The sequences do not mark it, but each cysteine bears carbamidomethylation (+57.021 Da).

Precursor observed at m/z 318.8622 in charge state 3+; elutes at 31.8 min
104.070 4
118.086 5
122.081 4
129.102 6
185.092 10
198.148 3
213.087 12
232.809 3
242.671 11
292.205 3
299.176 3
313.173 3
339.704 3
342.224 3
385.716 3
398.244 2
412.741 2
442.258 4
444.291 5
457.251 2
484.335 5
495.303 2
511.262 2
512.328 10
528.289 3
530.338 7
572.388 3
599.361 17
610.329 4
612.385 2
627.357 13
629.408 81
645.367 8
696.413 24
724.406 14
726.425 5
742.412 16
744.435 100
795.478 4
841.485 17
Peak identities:
ion	m/z
y1 +V	118.086
y4 +RAV	444.291
y5 +K	572.388
y6 +G	629.408
y7 +D	744.435
y8 +P	841.485
y6-NH3	612.385
y7-H2O	726.425
int(PD-CO)	185.092
int(PD)	213.087
int(GKR)	342.224
int(DGKR)	457.251
Hits:
#1 LPDGKRAVV (prob. 0.99)
Modifications: none; Theoretical neutral mass: 953.5658 Da; Mass error: -1.1 ppm; Bonds covered: 6 of 8; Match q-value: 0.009; From protein: Angio-associated migratory cell protein (AAMP, Q13685); Precursor neutral mass: 953.565 Da

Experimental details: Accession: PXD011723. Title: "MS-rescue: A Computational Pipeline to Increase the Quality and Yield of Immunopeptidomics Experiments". The specimen is from Homo sapiens. Proteolytic digestion was not part of the sample preparation. MS instrument: Orbitrap Fusion Lumos.